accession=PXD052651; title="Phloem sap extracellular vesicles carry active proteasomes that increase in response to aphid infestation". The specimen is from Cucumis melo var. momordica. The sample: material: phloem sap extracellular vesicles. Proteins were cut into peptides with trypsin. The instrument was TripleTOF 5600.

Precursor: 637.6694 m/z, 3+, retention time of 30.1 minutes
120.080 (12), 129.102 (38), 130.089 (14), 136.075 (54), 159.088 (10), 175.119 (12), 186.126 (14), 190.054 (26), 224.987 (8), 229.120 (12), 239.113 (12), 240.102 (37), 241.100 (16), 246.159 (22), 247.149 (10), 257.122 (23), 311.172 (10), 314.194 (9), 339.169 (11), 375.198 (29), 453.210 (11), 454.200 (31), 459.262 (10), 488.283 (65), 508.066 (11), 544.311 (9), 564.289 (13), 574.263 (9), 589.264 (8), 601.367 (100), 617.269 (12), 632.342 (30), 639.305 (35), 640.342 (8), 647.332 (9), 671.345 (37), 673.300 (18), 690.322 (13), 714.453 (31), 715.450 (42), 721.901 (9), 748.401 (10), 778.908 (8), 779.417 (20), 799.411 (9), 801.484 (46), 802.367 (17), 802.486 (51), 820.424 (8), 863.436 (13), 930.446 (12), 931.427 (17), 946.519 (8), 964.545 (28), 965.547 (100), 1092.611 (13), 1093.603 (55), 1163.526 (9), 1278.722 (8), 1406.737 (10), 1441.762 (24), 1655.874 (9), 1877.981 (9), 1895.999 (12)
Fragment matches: y_1+ 175.119, y_2+ 246.159, y_3+ 375.198, y_4+ 488.283, y_5+ 601.367, y_6+ 714.453, y_7+ 801.484, y_8+ 964.545, y_9+ 1092.611, b_2+ 257.122, b_2-H2O+ 239.113, b_2-NH3+ 240.102, b_3-NH3+ 339.169, b_4-H2O+ 453.210, b_6-H2O+ 673.300, b_7-NH3+ 802.367, immonium Y 136.075
Interpretation: QQVDYGKQYSLLIEAR
Certainty: 99%
Could also be: none close
Calculated mass: 1909.9898 Da
Precursor neutral mass: 1909.986 Da